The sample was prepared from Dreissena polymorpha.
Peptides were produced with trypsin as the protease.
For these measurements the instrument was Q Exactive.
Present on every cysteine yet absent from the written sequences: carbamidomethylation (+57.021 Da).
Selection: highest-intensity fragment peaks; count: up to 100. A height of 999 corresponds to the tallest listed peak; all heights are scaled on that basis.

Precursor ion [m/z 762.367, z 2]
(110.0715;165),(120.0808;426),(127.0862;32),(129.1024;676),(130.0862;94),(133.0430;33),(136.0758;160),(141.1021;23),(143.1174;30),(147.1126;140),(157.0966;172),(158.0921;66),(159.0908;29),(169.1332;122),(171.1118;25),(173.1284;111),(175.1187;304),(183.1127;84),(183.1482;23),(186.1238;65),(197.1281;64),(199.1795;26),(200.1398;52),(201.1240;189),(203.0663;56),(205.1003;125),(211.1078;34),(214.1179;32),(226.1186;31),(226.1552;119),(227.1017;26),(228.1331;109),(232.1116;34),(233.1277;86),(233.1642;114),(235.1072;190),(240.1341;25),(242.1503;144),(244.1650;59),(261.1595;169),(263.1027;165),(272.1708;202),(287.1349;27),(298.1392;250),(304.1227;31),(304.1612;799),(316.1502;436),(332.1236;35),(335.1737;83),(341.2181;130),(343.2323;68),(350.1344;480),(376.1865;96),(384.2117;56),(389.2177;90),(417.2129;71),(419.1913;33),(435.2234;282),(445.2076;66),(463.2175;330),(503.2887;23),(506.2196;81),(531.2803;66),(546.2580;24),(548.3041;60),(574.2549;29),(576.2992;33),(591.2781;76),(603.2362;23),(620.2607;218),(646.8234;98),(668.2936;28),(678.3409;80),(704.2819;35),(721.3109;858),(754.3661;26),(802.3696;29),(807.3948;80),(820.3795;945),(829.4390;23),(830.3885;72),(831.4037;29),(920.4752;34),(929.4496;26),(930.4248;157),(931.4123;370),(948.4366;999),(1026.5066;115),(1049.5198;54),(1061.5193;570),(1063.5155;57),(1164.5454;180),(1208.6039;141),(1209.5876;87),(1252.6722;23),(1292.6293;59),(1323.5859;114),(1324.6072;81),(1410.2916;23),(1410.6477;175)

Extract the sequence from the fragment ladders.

Since the precursor at m/z 762.367 has charge 2+, its neutral mass is 1522.719 Da.

y ladder (C-terminus first), start = water + proton (19.018):
y1 175.1187: +156.1009 = R
y2 304.1612: +129.0425 = E
y3 419.1913: +115.0301 = D
y4 506.2196: +87.0283 = S
y5 620.2607: +114.0411 = N
y6 721.3109: +101.0502 = T
y7 820.3795: +99.0686 = V
y8 948.4366: +128.0571 = Q
y9 1061.5193: +113.0827 = L/I
y(n) 1410.6477: +349.1284 = perhaps W + Y (order unknown)
Intact peptide (MH+) less the final y ion: 113.08 = L/I

Series: b; read from: N-terminus; start: a proton (1.007):
b2 201.1240: +200.1167 = perhaps L/I + S, or T + V (order unknown)
b3 316.1502: +115.0262 = D
b4 463.2175: +147.0673 = F
b5 576.2992: +113.0817 = L/I

Across the two ladders, b 201.1240 to the complement of y 1410.6477: 87.04 = S

Answer: the peptide is ISDFLQVTNSDER, with calculated mass 1522.726 Da. Caveat: nothing in these steps tells L from I.

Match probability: 90%
Ions assigned:
175.1187 → y1+
304.1612 → y2+
419.1913 → y3+
506.2196 → y4+
620.2607 → y5+
721.3109 → y6+
820.3795 → y7+
948.4366 → y8+
1061.5193 → y9+
1410.6477 → y12+
201.1240 → b2+
316.1502 → b3+
463.2175 → b4+
576.2992 → b5+
158.0921 → y1-NH3+
287.1349 → y2-NH3+
603.2362 → y5-NH3+
704.2819 → y6-NH3+
802.3696 → y7-H2O+
930.4248 → y8-H2O+
931.4123 → y8-NH3+
183.1127 → b2-H2O+
298.1392 → b3-H2O+
445.2076 → b4-H2O+
173.1284 → a2+
435.2234 → a4+
548.3041 → a5+
200.1398 → internal QV-CO
203.0663 → internal SD
228.1331 → internal QV
233.1642 → internal FL-CO
235.1072 → internal DF-CO
242.1503 → internal LQ
261.1595 → internal FL
263.1027 → internal DF
332.1236 → internal SDF-H2O
341.2181 → internal LQV
350.1344 → internal SDF
376.1865 → internal DFL
389.2177 → internal FLQ
120.0808 → Imm-F